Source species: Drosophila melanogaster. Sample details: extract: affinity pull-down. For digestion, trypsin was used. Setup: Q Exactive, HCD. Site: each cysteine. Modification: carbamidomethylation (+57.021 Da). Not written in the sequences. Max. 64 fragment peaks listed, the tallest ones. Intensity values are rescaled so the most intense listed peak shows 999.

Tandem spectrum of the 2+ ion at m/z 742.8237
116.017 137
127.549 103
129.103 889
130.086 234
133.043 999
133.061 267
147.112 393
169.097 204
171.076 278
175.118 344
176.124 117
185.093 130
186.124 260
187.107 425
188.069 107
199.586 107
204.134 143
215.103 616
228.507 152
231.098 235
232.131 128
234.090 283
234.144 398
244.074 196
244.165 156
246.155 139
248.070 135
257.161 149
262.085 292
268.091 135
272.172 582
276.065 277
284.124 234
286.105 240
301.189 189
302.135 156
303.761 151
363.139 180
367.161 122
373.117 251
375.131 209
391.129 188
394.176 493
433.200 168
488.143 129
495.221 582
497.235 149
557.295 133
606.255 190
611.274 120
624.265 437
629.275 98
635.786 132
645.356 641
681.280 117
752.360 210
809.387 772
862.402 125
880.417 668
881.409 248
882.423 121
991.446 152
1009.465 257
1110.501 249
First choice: VDCTEAGKETCSK 99%
Modifications: only the fixed ones; Elemental formula: C57H97N17O25S2; Calculated monoisotopic mass: 1483.6283 Da; Precursor error: +3.1 ppm; Share of listed intensity explained: 54%; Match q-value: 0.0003
Assigned peaks:
116.017 137 none
127.549 103 none
129.103 889 y1-H2O
130.086 234 y1-NH3
133.043 999 imm(C(cam))
133.061 267 none
147.112 393 y1
169.097 204 none
171.076 278 none
175.118 344 none
176.124 117 none
185.093 130 none
186.124 260 none
187.107 425 a2
188.069 107 none
199.586 107 none
204.134 143 none
215.103 616 b2
228.507 152 none
231.098 235 none
232.131 128 none
234.090 283 none
234.144 398 y2
244.074 196 none
244.165 156 none
246.155 139 none
248.070 135 none
257.161 149 int(AGK)
262.085 292 none
268.091 135 none
272.172 582 none
276.065 277 none
284.124 234 int(TEA-H2O)
286.105 240 none
301.189 189 none
302.135 156 int(TEA)
303.761 151 none
363.139 180 none
367.161 122 none
373.117 251 int(CTE-H2O)
375.131 209 b3
391.129 188 int(CTE)
394.176 493 y3
433.200 168 none
488.143 129 none
495.221 582 y4
497.235 149 none
557.295 133 none
606.255 190 y5-H2O
611.274 120 none
624.265 437 y5
629.275 98 none
635.786 132 none
645.356 641 none
681.280 117 none
752.360 210 y6
809.387 772 y7
862.402 125 y8-H2O
880.417 668 y8
881.409 248 none
882.423 121 none
991.446 152 y9-H2O
1009.465 257 y9
1110.501 249 y10